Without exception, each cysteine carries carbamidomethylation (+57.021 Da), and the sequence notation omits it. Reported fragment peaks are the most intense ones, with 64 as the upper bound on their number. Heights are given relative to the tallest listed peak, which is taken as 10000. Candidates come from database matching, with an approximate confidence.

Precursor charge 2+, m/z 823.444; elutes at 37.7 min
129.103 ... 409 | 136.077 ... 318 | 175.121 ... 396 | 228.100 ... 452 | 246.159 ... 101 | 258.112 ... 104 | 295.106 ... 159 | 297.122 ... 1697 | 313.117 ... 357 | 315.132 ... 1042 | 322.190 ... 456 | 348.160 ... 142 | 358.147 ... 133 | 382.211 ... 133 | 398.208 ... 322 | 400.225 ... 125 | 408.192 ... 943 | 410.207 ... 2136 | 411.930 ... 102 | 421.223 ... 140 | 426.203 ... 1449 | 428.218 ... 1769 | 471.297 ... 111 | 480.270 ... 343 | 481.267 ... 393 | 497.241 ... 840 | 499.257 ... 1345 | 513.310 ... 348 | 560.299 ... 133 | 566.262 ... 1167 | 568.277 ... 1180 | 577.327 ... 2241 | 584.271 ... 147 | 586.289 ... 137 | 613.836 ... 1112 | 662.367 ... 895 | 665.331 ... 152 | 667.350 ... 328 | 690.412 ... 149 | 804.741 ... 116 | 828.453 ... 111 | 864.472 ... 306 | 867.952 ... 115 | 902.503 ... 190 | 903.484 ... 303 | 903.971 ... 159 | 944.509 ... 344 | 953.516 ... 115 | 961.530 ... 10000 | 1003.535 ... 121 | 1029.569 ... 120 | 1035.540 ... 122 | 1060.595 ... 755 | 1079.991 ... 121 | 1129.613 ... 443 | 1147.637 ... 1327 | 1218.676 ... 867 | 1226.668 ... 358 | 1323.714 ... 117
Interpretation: [Acetyl]-GQSLASVPSSLPPHAR
Estimated confidence: almost certain, 99%
PTMs: acetylation on the N-terminus
Formula: C71H116N22O23
Explained intensity: 70%
Source protein: Transforming growth factor beta activator LRRC33 (NRROS, Q86YC3)
Species: Homo sapiens
Order taken from the database: G1-Q2, P13-H14
Annotated peaks: 961.530 -> y9 | 577.327 -> y5 | 410.207 -> b4-18 | 428.218 -> b4 | 297.122 -> b3-18 | 499.257 -> b5 | 1147.637 -> y11 | 568.277 -> b6-18 | 315.132 -> b3 | 1218.676 -> y12 | 1060.595 -> y10 | 228.100 -> b2 | 1129.613 -> y11-18 | 175.121 -> y1 | 481.267 -> y9(2+) | 944.509 -> y9-17 | 480.270 -> y4 | 667.350 -> b7-18 | 864.472 -> y8 | 690.412 -> y6 | 586.289 -> b6 | 560.299 -> y5-17 | 400.225 -> a4 | 246.159 -> y2

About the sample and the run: The sample analysed here came from Homo sapiens. Enzymatic digestion was performed using trypsin. The fragmentation method was HCD.